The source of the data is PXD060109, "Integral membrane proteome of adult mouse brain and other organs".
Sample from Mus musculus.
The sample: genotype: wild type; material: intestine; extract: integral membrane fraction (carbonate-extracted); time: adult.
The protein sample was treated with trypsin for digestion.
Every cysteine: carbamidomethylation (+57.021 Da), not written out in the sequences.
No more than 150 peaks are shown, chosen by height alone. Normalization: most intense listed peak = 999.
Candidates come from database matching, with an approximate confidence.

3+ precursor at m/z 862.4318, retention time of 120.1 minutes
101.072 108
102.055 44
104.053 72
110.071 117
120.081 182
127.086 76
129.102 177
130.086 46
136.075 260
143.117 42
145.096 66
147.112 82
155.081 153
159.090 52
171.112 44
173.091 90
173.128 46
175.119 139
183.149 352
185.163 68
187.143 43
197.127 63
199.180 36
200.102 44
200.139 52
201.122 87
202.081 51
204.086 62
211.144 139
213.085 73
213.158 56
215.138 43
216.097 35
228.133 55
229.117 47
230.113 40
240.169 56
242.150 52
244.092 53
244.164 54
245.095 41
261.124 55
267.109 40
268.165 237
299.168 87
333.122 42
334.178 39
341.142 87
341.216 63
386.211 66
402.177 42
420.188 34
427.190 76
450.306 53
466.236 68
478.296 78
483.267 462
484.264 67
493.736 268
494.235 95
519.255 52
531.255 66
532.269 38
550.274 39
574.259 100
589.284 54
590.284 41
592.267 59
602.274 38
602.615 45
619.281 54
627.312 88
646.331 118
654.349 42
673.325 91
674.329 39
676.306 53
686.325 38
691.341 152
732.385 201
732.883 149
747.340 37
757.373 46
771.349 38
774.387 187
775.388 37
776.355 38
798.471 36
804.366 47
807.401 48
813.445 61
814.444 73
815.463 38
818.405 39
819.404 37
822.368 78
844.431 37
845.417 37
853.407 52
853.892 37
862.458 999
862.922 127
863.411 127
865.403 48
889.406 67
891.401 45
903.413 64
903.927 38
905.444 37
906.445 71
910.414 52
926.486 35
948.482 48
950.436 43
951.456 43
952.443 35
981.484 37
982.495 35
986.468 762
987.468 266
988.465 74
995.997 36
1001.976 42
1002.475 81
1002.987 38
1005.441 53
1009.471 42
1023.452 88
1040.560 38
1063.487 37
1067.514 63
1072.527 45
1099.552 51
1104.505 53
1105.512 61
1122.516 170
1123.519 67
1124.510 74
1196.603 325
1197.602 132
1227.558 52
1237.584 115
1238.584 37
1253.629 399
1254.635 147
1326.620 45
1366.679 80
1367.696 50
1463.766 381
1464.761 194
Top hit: TASGGAFVMSNVPIGPLPDQYPPNR
How sure: confident, 99%
Modified residues: none | Calculated mass: 2584.2744 Da | Mass error: -0.3 ppm | Source protein: Chloride channel accessory 4B (Clca4b, Q3UW98) | Protein positions: 735-759 | Observed mass: 2584.274 Da | Residues the ladder does not order: T1-A2, S3-F7, S10-N11, P13-I14, P23-N24
Matched peaks: Imm-Q 101.072, Imm-M 104.053, Imm-F 120.081, Imm-Y 136.075, int IG-CO 143.117, a2 145.096, b2-H2O 155.081, int IG 171.112, b2 173.091, y1 175.119, int PI-CO 183.149, int VP 197.127, int SN 202.081, int PI 211.144, int PD 213.085, int ASG 216.097, int DQ 244.092, int YP 261.124, int PIG 268.165, int MSN 333.122, int PDQ 341.142, y3 386.211, b6-H2O 427.190, y4-NH3 466.236, y4 483.267, y8^2+ 493.736, y8^2+ 13C 494.235, y9^2+ 550.274, b7-H2O 574.259, b7 592.267, y11^2+ 627.312, y5 646.331, b8-H2O 673.325, b8-H2O 13C 674.329, b8 691.341, y13^2+ 732.385, y13^2+ 13C 732.883, y6-NH3 757.373, y6 774.387, y6 13C 775.388, b9-H2O 804.366, b9 822.368, y7 889.406, b10-H2O 891.401, y8 986.468, y8 13C 987.468, y8 13C2 988.465, b11-H2O 1005.441, b11 1023.452, y9 1099.552, b12-H2O 1104.505, b12-NH3 1105.512, b12 1122.516, b12 13C 1123.519, y10 1196.603, y10 13C 1197.602, y11 1253.629, y11 13C 1254.635, y13 1463.766, y13 13C 1464.761